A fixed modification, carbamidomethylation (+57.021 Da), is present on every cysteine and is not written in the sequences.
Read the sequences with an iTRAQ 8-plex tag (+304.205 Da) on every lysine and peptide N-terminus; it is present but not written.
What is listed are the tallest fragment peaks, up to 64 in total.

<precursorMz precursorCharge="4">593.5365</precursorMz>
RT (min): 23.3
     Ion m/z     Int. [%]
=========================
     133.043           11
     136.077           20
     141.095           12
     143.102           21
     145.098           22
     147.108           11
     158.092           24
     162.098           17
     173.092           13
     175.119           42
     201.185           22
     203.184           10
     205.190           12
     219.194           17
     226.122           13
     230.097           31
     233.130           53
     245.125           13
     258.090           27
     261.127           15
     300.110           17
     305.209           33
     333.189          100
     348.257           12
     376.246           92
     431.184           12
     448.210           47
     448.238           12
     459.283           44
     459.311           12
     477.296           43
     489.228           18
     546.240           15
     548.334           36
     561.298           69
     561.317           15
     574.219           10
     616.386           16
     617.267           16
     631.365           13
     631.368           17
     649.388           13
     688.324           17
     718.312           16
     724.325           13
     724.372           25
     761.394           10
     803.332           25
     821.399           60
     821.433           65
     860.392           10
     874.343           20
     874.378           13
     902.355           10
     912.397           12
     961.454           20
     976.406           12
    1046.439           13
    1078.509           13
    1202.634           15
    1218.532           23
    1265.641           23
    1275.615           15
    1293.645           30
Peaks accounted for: {"y1": 175.119, "y3": 333.189, "y4": 448.210, "y5": 561.298, "y6": 724.372, "y7": 821.399, "y9": 1078.509, "y15 2+": 912.397, "b1": 376.246, "b2": 477.296, "b3": 548.334, "b4": 649.388, "b9": 1293.645, "y1-NH3": 158.092, "y2-NH3": 245.125, "y4-NH3": 431.184, "b2-H2O": 459.283, "b4-H2O": 631.368, "b9-H2O": 1275.615, "a1": 348.257, "a9": 1265.641, "int TA-CO": 145.098, "int TA": 173.092, "int PC-CO": 230.097, "int PC": 258.090, "int CRPC": 574.219, "immonium C(cam)": 133.043, "immonium Y": 136.077}
Matches:
  ATATACRPCPCPYIDASR - 99%
Chemical formula: C91[13C]7H159N30[15N]O31S3 | Precursor error: -0.7 ppm | Cleavages seen: 11 of 17 | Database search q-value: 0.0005

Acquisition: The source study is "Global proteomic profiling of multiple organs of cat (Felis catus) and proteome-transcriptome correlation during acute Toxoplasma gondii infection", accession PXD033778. The origin of the sample is Felis catus. Recorded for this sample: time: 7 days post-infection. enzyme=trypsin. Analysis was carried out on TripleTOF 5600.